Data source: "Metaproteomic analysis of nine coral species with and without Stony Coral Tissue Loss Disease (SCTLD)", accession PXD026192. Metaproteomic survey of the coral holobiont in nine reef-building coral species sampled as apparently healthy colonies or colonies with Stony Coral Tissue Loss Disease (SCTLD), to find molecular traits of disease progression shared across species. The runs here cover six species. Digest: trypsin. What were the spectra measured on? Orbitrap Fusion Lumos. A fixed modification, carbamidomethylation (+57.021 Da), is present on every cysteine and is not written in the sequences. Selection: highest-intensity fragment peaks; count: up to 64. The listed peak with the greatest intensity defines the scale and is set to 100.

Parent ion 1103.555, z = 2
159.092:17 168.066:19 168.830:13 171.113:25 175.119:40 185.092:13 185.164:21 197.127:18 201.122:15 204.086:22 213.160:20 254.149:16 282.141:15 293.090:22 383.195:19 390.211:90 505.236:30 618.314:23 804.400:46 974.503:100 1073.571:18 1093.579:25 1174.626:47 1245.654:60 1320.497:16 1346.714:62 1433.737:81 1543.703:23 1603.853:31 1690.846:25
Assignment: VATEDSGLSTATVGLWIDAGSR
Chance of being right: 99%
Modifications: none; Share of listed intensity explained: 77%; Precursor neutral mass: 2205.095 Da
Annotated peaks: 159.092 (immonium W); 171.113 (b2); 175.119 (y1); 201.122 (int LS); 254.149 (b3-H2O); 383.195 (b4-H2O); 390.211 (y4); 505.236 (y5); 618.314 (y6); 804.400 (y7); 974.503 (y9); 1073.571 (y10); 1174.626 (y11); 1245.654 (y12); 1346.714 (y13); 1433.737 (y14); 1603.853 (y16); 1690.846 (y17)